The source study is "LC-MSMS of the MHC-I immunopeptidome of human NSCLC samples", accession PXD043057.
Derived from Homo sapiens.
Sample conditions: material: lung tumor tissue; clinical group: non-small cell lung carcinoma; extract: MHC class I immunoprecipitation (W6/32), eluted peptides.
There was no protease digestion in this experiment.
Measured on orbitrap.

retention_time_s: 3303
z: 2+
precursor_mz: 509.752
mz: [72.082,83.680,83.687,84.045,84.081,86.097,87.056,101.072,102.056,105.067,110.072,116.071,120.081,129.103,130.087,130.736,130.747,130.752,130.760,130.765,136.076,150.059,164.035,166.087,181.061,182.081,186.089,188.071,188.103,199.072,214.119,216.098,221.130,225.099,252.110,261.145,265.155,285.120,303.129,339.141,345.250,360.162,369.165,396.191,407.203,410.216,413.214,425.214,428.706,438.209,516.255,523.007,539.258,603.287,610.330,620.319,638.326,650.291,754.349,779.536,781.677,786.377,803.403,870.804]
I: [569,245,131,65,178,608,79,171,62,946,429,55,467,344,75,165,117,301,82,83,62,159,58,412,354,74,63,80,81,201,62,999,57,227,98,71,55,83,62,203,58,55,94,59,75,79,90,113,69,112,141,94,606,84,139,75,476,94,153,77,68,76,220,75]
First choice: SQSLSHNVF
Confidence: 0.99
Other possibilities: -
Backbone bonds with an ion: 6 of 8
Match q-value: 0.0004
From protein: E3 ubiquitin-protein ligase MSL2 (MSL2, Q9HCI7)
Position in protein: 308-316
Taxon: Homo sapiens
Order taken from the database: S1-Q2, H6-N7
Marked peaks: 216.098 = b2 | 86.097 = L/I immonium | 72.082 = V immonium | 120.081 = F immonium | 110.072 = H immonium | 166.087 = y1 | 225.099 = internal-SH | 803.403 = y7 | 339.141 = internal-SHN | 199.072 = b2-NH3 | 101.072 = Q immonium | 754.349 = b7 | 516.255 = y4 | 425.214 = internal-SLSH | 438.209 = internal-SHNV | 252.110 = internal-HN | 369.165 = b7-NH3++ | 603.287 = y5 | 285.120 = b3-H2O | 188.103 = a2 | 87.056 = N immonium | 786.377 = y7-NH3 | 84.045 = Q-NH3 immonium | 214.119 = internal-NV | 303.129 = b3 | 265.155 = y2